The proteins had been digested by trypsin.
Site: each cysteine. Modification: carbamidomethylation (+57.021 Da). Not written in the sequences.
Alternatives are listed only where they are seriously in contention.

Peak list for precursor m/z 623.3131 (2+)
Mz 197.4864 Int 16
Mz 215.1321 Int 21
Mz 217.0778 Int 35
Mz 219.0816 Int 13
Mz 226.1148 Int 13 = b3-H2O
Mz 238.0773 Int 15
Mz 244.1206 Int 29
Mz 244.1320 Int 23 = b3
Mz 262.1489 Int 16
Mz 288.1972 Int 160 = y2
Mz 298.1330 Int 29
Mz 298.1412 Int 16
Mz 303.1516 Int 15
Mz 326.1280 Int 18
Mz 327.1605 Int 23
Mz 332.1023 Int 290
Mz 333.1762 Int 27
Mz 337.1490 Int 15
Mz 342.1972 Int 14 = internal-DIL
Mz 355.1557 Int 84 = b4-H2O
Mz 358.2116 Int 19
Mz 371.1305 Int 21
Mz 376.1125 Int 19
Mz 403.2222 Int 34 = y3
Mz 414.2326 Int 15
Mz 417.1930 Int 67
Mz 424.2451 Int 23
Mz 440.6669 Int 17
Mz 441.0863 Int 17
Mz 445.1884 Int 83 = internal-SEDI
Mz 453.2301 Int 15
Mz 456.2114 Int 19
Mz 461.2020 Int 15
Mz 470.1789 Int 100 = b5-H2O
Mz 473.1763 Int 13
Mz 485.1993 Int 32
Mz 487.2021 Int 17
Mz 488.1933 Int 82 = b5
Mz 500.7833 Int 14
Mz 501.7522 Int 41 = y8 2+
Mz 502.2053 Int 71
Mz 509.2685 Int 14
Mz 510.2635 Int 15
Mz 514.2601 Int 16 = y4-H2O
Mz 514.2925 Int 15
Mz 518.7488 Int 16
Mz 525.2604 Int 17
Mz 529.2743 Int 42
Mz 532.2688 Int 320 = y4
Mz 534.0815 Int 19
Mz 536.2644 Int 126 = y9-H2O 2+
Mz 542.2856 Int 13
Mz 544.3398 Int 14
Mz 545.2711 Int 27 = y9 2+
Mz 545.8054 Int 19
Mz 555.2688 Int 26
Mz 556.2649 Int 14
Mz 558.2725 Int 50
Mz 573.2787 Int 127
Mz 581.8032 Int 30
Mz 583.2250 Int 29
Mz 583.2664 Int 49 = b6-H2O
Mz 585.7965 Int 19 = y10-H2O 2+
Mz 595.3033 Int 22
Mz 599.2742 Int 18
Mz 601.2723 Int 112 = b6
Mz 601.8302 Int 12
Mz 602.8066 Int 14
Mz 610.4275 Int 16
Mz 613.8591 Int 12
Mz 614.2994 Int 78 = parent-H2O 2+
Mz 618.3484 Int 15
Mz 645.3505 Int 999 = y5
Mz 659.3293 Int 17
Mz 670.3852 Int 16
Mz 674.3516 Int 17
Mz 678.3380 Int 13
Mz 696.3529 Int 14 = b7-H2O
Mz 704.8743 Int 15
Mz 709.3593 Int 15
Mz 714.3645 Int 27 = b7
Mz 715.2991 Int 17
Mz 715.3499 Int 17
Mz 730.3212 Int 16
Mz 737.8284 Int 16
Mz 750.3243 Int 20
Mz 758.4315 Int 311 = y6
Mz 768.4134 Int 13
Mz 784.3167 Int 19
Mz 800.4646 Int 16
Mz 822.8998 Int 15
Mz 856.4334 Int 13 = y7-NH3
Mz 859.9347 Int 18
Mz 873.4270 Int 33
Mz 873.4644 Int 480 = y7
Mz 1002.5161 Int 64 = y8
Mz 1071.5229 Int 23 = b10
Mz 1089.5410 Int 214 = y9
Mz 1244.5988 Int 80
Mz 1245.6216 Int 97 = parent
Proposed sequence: GVSEDILEDLR, tentative; or GVSEDIIEDLR, tentative